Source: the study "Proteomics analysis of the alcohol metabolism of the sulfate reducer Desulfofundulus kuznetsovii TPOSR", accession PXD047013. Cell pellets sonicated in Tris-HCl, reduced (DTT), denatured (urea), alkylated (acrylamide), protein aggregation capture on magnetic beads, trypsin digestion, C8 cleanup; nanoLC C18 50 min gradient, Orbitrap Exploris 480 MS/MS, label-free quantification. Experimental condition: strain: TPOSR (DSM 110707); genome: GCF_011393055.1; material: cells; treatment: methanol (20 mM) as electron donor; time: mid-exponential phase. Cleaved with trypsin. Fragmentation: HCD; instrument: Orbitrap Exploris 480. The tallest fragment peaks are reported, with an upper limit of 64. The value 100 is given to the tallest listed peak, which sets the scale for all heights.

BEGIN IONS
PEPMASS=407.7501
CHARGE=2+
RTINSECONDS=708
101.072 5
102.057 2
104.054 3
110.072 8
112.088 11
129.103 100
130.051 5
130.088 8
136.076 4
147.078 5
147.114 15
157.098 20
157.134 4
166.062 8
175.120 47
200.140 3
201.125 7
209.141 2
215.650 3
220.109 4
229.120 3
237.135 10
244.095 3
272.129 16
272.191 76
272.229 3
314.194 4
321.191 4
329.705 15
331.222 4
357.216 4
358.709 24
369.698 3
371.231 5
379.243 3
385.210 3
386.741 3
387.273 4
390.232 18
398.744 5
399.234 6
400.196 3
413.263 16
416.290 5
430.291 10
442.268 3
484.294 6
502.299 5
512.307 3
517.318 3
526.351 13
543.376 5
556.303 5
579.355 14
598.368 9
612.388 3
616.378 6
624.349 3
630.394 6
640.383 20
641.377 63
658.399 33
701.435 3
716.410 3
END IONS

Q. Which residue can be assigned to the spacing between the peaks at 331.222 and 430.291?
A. Gap 99.069: valine (V), residue mass 99.068.

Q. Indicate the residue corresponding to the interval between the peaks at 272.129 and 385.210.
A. The observed gap, 113.081, agrees with the residue mass of leucine or isoleucine (L/I), 113.084.

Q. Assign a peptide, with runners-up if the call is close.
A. GVDIVRR (99%)

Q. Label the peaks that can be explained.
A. 112.088 -> imm. R-NH3, 129.103 -> a2, 157.098 -> b2, 175.120 -> y1, 201.125 -> internal-DI-CO, 229.120 -> internal-DI, 272.129 -> b3, 272.191 -> y4²⁺, 314.194 -> y2-NH3, 321.191 -> y5-NH3²⁺, 329.705 -> y5²⁺, 331.222 -> y2, 357.216 -> a4, 379.243 -> y6²⁺, 385.210 -> b4, 398.744 -> p-H2O²⁺, 399.234 -> p-NH3²⁺, 413.263 -> y3-NH3, 430.291 -> y3, 484.294 -> internal-DIVR, 526.351 -> y4-NH3, 543.376 -> y4, 612.388 -> a6, 640.383 -> b6, 641.377 -> y5-NH3, 658.399 -> y5

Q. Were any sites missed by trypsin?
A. Total missed: 1 (after R6).